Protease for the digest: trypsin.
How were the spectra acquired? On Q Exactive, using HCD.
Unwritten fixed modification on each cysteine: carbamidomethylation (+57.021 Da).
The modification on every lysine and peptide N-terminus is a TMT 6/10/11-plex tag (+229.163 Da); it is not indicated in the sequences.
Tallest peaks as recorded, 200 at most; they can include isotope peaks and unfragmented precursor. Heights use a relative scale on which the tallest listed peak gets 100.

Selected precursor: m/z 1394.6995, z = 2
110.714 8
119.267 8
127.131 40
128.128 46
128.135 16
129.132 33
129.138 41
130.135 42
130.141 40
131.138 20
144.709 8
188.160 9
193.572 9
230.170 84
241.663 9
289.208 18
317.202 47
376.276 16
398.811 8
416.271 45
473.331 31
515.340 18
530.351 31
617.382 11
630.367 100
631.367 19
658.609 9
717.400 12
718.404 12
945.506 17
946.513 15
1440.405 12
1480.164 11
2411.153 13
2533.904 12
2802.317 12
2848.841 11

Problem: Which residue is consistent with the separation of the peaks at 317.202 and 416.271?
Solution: The residue matching the gap of 99.069 is valine (V), residue mass 99.068.

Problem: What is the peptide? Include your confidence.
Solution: {"SVVDSLDIESM(ox)TIEDEYSGPK": "99%"}

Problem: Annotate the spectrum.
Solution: b4 at 630.367 | tag ion at 230.170 | b1 at 317.202 | reporter at 128.128 | b2 at 416.271 | reporter at 130.135 | reporter at 129.138 | reporter at 127.131 | reporter at 130.141 | reporter at 129.132 | y3 at 530.351 | y2 at 473.331 | reporter at 131.138 | b4 13C at 631.367 | a1 at 289.208 | b3 at 515.340 | b7 at 945.506 | reporter at 128.135 | y1 at 376.276 | b7 13C at 946.513 | b5 at 717.400 | y4 at 617.382